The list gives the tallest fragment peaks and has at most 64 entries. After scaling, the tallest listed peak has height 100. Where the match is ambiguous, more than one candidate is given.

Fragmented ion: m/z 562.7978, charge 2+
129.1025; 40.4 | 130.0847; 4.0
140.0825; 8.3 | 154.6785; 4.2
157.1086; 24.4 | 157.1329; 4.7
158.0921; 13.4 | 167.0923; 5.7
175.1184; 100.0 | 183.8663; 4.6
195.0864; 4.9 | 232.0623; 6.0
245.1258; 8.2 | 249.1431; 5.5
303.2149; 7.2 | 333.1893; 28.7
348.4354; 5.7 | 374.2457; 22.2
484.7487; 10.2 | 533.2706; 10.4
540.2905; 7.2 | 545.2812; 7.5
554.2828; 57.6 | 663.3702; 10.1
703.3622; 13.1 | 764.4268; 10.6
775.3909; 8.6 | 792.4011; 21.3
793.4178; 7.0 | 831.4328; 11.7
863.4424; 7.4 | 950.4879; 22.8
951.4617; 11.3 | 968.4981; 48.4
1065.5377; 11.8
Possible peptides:
1. RHQLQEASR (confident, 99%)
Modifications: none | Monoisotopic mass: 1123.5847 Da | Error: -3.2 ppm | Bonds covered: 7 of 8 | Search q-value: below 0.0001 | Taxon: Rattus norvegicus | Measured neutral mass: 1123.581 Da | Order not shown by the fragments: L4-Q5
Peak assignments:
m/z 157.11: y1-H2O
m/z 158.09: y1-NH3
m/z 175.12: y1
m/z 245.13: y2-NH3
m/z 333.19: y3
m/z 484.75: y8++
m/z 554.28: parent-NH3++
m/z 663.37: b5
m/z 703.36: y6
m/z 775.39: b6-NH3
m/z 792.40: b6
m/z 831.43: y7
m/z 863.44: b7
m/z 950.49: b8
m/z 951.46: y8-NH3
m/z 968.50: y8

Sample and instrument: In terms of species, the sample is from Rattus norvegicus. Proteins were proteolysed with trypsin. The data come from Q Exactive.